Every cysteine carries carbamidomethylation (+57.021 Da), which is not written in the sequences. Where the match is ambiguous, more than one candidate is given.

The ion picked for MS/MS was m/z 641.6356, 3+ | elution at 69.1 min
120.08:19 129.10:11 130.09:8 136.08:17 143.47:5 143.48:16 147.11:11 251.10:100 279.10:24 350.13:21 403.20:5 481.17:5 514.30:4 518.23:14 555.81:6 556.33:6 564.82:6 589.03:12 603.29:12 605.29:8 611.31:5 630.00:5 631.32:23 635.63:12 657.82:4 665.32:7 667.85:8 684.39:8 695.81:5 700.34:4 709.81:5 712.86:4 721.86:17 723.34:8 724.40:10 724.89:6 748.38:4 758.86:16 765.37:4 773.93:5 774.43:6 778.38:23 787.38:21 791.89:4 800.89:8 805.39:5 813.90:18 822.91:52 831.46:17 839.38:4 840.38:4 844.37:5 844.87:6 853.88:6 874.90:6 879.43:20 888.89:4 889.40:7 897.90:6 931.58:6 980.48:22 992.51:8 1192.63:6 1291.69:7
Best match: none found
Precursor neutral mass: 1921.885 Da

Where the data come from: organism=Caenorhabditis elegans. Sample details: treatment: BS3 cross-linking; dose: 0.5 mM BS3; extract: in-gel trypsin digest of cross-linked bands. The proteins underwent trypsin digestion. Data acquired on Orbitrap Ascend.